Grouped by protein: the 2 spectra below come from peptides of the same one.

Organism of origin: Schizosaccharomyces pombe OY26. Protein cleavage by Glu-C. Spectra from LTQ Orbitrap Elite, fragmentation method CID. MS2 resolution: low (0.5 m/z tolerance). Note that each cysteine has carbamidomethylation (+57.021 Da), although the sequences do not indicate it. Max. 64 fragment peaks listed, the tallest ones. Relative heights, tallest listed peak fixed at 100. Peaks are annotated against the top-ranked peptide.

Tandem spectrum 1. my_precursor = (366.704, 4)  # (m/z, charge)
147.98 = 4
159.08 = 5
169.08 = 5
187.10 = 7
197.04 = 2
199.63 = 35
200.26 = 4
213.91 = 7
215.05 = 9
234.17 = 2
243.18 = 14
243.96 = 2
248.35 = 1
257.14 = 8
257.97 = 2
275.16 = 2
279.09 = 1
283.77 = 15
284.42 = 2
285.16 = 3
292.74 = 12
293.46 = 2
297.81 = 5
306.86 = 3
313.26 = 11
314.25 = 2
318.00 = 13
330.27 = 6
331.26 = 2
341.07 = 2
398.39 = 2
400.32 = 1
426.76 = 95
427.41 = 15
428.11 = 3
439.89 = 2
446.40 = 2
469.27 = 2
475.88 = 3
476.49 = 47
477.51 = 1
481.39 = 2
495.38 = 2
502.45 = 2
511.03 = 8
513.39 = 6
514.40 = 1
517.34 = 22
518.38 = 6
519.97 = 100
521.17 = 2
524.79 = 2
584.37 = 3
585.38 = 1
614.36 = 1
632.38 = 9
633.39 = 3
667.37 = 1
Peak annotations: 147.98 [y1], 257.14 [b5^2+], 306.86 [b6^2+], 313.26 [b3], 318.00 [y9^3+], 426.76 [y8^2+], 428.11 [b9^2+], 476.49 [y9^2+], 495.38 [b5-H2O], 513.39 [b5], 514.40 [b5 13C], 519.97 [y10^2+]
Likeliest peptide: GRVISVGKGGYNKE
How sure: 0.99
Also possible: none found

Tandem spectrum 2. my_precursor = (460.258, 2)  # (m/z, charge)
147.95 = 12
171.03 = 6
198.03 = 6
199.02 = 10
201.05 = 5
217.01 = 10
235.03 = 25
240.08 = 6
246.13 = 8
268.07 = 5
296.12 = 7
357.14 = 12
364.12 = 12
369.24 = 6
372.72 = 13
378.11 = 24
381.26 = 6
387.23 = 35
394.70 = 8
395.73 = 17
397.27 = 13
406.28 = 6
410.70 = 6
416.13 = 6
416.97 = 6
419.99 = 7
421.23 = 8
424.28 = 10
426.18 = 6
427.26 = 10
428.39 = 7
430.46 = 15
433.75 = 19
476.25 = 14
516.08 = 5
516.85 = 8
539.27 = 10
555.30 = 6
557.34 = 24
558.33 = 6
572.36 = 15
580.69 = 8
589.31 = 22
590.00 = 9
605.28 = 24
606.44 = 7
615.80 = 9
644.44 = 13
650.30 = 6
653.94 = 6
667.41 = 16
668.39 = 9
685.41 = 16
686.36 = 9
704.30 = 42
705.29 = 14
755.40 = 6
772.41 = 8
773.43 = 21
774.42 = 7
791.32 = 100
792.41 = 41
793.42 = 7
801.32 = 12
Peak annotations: 147.95 [y1], 198.03 [b2-H2O], 199.02 [b2-NH3], 217.01 [y2-H2O], 235.03 [y2], 387.23 [b7^2+ or y7-H2O^2+], 426.18 [b4-H2O], 427.26 [b4-NH3], 476.25 [y4], 555.30 [b5-NH3], 572.36 [b5], 605.28 [y5], 606.44 [y5 13C], 667.41 [b6-H2O], 685.41 [b6], 704.30 [y6], 705.29 [y6 13C], 755.40 [b7-NH3], 772.41 [b7], 791.32 [y7], 792.41 [y7 13C]
Likeliest peptide: KSVEKLSE
How sure: 0.99
Also possible: none found

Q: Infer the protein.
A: 10 kDa heat shock protein, mitochondrial (hsp10, O59804).

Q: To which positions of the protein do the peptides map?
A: KSVEKLSE (38-45), GRVISVGKGGYNKE (46-59).

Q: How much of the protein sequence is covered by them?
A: The peptides include 22 of the 104 residues of the protein (21%).